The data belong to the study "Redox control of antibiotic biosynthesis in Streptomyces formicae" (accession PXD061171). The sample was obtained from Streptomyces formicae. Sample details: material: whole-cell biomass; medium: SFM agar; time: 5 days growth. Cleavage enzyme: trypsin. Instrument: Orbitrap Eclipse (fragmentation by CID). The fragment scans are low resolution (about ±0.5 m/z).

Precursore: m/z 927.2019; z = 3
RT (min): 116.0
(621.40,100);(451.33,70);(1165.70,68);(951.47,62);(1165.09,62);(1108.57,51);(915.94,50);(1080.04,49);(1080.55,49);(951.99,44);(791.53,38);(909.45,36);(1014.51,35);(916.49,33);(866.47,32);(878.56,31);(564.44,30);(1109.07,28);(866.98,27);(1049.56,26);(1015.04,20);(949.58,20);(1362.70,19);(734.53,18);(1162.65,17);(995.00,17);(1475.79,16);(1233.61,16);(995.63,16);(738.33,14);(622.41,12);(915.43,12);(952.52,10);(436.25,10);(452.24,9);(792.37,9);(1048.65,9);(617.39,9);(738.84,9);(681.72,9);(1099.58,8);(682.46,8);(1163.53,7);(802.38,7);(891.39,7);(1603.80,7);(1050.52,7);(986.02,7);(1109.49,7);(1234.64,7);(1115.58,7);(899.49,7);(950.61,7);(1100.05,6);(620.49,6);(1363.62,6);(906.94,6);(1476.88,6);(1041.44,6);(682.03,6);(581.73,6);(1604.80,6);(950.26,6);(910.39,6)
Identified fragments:
* 451.33 = y1
* 564.44 = y2
* 621.40 = y3
* 734.53 = y4
* 791.53 = y5
* 878.56 = y6
* 949.58 = y7
* 1048.65 = y8
* 915.43 = y15^2
* 1049.56 = b8
* 1162.65 = b9
* 1233.61 = b10
* 617.39 = b10^2
* 1362.70 = b11
* 681.72 = b11^2
* 1475.79 = b12
* 738.33 = b12^2
* 1603.80 = b13
* 916.49 = b15^2
* 951.47 = b16^2
* 995.00 = b17^2
* 1080.04 = b19^2
* 1108.57 = b20^2
* 1165.09 = b21^2
* 986.02 = b17-H2O^2
* 1014.51 = b18-H2O^2
* 1099.58 = b20-H2O^2
* 866.47 = b14^2 or y14^2
* 452.24 = y1 M+1
* 622.41 = y3 M+1
* 792.37 = y5 M+1
* 1050.52 = b8 M+1
* 1163.53 = b9 M+1
* 1234.64 = b10 M+1
* 1363.62 = b11 M+1
* 1476.88 = b12 M+1
* 1604.80 = b13 M+1
Suggested sequence: (tmtpro)-GTGLEGMVLAELQQVASGLGIK(tmtpro)
Confidence: 99%
Modifications: a TMTpro tag on the N-terminus and a TMTpro tag on K22 | Molecular formula: C110[13C]14H213N27[15N]4O37S | Intensity explained: 66% | Protein match: Transcription termination factor Rho (rho, A0A291QGB5) | Protein positions: 36-57 | Protein's organism: Streptomyces formicae | Residues the ladder does not order: G1-M7